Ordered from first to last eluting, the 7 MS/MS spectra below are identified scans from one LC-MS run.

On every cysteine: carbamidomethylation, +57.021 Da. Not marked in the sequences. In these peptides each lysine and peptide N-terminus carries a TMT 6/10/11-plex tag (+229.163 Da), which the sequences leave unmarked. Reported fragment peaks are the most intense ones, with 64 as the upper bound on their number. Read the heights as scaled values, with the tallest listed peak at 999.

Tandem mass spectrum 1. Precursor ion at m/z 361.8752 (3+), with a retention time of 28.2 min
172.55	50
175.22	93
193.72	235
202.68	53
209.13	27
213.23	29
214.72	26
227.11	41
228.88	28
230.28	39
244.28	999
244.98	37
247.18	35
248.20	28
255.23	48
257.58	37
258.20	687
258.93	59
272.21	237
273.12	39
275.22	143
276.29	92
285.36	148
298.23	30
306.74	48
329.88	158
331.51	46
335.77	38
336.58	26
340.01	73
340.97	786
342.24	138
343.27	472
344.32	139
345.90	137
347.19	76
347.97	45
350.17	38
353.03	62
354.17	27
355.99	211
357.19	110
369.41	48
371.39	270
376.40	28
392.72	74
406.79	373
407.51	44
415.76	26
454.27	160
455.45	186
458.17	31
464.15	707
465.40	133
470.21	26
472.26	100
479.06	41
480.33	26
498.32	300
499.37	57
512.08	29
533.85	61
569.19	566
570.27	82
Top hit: REPEAPR [0.99]
Elemental formula: C43[13C]4H79N14[15N]O14
Share of listed intensity explained: 45%
Bonds covered: 6 of 6
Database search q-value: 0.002
What each peak is: 175.22 -> y1, 193.72 -> b1^2, 258.20 -> b2^2, 272.21 -> y2, 285.36 -> y5^2, 343.27 -> y3, 355.99 -> p-H2O^3, 371.39 -> b4^2, 406.79 -> b5^2, 454.27 -> y4-H2O, 455.45 -> b6^2, 472.26 -> y4, 498.32 -> b2-NH3, 499.37 -> b2-NH3+i, 569.19 -> y5, 570.27 -> y5+i

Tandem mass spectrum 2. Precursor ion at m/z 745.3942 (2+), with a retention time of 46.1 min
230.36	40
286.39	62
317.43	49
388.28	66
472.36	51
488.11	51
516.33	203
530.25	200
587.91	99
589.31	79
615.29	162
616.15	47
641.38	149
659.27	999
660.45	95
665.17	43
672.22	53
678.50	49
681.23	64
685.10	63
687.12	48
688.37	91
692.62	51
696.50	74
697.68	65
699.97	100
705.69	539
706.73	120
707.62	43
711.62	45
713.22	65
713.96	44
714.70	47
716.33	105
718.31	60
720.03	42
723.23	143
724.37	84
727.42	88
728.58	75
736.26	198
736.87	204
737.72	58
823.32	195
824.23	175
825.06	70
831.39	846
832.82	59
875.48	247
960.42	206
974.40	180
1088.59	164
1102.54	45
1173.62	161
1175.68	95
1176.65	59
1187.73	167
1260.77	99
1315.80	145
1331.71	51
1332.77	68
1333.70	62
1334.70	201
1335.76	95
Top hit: SAQVTDEQVQR [0.99]
Elemental formula: C58[13C]4H105N18[15N]O23
Share of listed intensity explained: 50%
Bonds covered: 8 of 10
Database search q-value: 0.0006
What each peak is: 388.28 -> b2, 516.33 -> b3, 530.25 -> y4, 615.29 -> b4, 616.15 -> b4+i, 641.38 -> y5-H2O, 659.27 -> y5, 660.45 -> y5+i, 688.37 -> a5, 716.33 -> b5, 736.26 -> p-H2O^2, 831.39 -> b6, 875.48 -> y7, 960.42 -> b7, 974.40 -> y8, 1088.59 -> b8, 1102.54 -> y9, 1173.62 -> y10

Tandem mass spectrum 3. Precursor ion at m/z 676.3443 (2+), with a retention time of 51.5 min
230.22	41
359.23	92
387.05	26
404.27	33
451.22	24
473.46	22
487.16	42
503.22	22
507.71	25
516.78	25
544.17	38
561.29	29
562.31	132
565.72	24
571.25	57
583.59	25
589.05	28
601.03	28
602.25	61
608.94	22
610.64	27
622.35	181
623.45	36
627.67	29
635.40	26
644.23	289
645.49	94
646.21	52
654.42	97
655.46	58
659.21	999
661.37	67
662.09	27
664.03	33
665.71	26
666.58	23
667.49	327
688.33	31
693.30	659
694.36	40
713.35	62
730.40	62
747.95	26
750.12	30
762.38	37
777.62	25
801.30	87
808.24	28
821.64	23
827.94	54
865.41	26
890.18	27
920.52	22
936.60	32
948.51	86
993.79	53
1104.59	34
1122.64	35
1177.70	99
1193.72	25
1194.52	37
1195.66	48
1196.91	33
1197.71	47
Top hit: EQGN(deam)AAFTQR [0.99]
Elemental formula: C54[13C]4H91N16[15N]O20
Share of listed intensity explained: 58%
Bonds covered: 8 of 9
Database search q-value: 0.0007
What each peak is: 359.23 -> b1, 404.27 -> y3, 487.16 -> b2, 544.17 -> b3, 622.35 -> y5, 623.45 -> y5+i, 659.21 -> b4, 667.49 -> p-H2O^2, 693.30 -> y6, 694.36 -> y6+i, 713.35 -> b5-NH3, 730.40 -> b5, 801.30 -> b6, 865.41 -> y8, 920.52 -> a7, 948.51 -> b7, 1177.70 -> b9

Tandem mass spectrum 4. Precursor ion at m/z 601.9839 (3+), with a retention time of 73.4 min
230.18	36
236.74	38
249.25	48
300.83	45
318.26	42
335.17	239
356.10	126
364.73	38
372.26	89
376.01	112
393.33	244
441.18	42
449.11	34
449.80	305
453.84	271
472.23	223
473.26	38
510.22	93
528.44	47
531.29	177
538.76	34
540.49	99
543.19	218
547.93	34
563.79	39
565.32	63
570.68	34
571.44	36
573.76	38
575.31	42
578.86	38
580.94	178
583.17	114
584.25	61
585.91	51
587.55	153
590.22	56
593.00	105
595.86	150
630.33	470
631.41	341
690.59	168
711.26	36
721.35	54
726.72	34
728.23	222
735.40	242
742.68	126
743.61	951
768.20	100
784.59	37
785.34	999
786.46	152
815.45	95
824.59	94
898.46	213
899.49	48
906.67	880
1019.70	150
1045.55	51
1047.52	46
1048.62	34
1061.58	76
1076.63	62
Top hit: AVTEIYLGQGAHCR [0.99]
Elemental formula: C75[13C]4H127N22[15N]O23S
Share of listed intensity explained: 67%
Bonds covered: 9 of 13
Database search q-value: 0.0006
What each peak is: 236.74 -> y3^2, 335.17 -> y2, 364.73 -> y6^2, 372.26 -> a2 or b5^2, 393.33 -> y7^2, 449.80 -> y8^2, 472.23 -> y3, 510.22 -> b7^2, 531.29 -> y9^2, 543.19 -> y4, 583.17 -> y5-NH3, 630.33 -> b4, 728.23 -> y6, 735.40 -> b12^2, 743.61 -> b5, 785.34 -> y7, 786.46 -> y7+i, 815.45 -> b13^2, 898.46 -> y8, 899.49 -> y8+i, 906.67 -> b6, 1019.70 -> b7, 1061.58 -> y9, 1076.63 -> b8

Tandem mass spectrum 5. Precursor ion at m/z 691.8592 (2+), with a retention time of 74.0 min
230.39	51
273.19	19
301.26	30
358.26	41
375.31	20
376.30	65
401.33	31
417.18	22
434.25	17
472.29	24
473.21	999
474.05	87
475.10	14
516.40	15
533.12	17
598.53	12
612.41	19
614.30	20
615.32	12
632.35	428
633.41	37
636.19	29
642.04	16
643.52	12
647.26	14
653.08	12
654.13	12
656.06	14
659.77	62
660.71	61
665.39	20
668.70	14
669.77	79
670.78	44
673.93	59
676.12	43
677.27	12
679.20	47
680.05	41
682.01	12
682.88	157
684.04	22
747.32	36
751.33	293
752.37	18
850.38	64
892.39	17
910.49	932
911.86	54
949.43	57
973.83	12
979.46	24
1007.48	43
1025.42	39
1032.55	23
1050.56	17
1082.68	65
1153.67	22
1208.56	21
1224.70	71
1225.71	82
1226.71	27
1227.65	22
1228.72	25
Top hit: AGN(deam)YDVVTGTR [0.99]
Elemental formula: C56[13C]4H96N15[15N]O21
Share of listed intensity explained: 71%
Bonds covered: 8 of 10
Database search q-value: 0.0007
What each peak is: 301.26 -> b1, 358.26 -> b2, 417.18 -> y4-NH3, 434.25 -> y4, 473.21 -> b3, 474.05 -> b3+i, 632.35 -> y6, 633.41 -> y6+i, 636.19 -> b4, 682.88 -> p-H2O^2, 747.32 -> y7, 751.33 -> b5, 752.37 -> b5+i, 850.38 -> b6, 910.49 -> y8, 949.43 -> b7, 1007.48 -> y9-H2O, 1025.42 -> y9, 1032.55 -> b8-H2O, 1208.56 -> b10

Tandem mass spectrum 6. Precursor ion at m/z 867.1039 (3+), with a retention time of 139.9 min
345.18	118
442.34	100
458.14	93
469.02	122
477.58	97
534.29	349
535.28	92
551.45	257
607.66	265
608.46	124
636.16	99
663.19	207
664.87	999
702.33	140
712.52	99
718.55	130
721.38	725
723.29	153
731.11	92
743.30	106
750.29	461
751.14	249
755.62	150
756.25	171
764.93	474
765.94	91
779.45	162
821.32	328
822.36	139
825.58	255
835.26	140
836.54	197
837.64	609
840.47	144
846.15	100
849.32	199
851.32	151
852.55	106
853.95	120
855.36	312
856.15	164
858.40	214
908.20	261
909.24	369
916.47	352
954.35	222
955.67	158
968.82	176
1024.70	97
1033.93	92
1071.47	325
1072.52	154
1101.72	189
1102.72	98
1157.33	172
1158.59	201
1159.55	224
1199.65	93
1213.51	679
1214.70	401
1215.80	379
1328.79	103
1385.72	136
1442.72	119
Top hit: N(deam)PPSNTLFIGGLSYSASEDMIR [0.95]
Elemental formula: C111[13C]4H180N27[15N]O38S
Share of listed intensity explained: 57%
Bonds covered: 14 of 21
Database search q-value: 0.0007
What each peak is: 345.18 -> b1, 442.34 -> b2, 534.29 -> y4, 535.28 -> y4+i, 636.16 -> y11^2, 663.19 -> y5, 664.87 -> y12^2 or b11^2, 721.38 -> b12^2, 723.29 -> b5-NH3, 750.29 -> y6, 751.14 -> y6+i, 764.93 -> b13^2, 821.32 -> y7, 822.36 -> y7+i, 837.64 -> b14-H2O^2, 908.20 -> y8, 916.47 -> b16-H2O^2, 954.35 -> b7, 968.82 -> b17^2, 1024.70 -> b18-H2O^2, 1033.93 -> b18^2, 1071.47 -> y9, 1072.52 -> y9+i, 1101.72 -> b8, 1102.72 -> b8+i, 1158.59 -> y10, 1213.51 -> b21^2, 1328.79 -> b11 or y12, 1385.72 -> y13

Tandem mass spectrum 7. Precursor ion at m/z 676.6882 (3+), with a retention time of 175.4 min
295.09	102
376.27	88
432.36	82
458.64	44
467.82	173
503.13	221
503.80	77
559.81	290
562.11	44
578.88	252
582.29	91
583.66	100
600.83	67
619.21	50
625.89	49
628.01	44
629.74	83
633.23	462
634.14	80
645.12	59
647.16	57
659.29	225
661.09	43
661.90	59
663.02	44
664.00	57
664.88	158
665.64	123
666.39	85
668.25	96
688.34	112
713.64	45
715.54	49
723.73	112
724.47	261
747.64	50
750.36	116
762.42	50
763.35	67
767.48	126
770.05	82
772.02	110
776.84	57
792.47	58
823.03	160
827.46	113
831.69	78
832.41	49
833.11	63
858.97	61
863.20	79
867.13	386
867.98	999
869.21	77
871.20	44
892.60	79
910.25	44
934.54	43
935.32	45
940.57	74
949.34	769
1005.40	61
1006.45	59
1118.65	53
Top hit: FQSSAIAALQEASEAYL [0.90]
Elemental formula: C88[13C]4H143N20[15N]O30
Share of listed intensity explained: 33%
Bonds covered: 9 of 16
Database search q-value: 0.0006
What each peak is: 295.09 -> y2, 432.36 -> b6^2, 467.82 -> b7^2, 559.81 -> b9^2, 582.29 -> y5, 688.34 -> b11^2, 723.73 -> b12^2, 750.36 -> b5, 767.48 -> b13^2, 823.03 -> b14-H2O^2, 867.13 -> b15^2, 910.25 -> y8, 934.54 -> b7, 949.34 -> b16^2, 1118.65 -> b9

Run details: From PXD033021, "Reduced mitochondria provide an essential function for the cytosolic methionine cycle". The sample was sourced from Paratrimastix pyriformis. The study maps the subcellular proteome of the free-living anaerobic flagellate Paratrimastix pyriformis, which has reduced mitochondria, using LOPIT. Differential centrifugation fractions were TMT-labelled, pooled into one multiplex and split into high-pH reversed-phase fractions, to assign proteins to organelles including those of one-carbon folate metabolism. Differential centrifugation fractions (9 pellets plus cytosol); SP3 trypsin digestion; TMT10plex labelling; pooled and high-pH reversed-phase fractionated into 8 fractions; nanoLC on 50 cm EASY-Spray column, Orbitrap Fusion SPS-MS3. Peptides were generated by digestion with trypsin. Precursors were fragmented using CID; instrument: Orbitrap Fusion. Fragment m/z values are accurate only to about 0.5.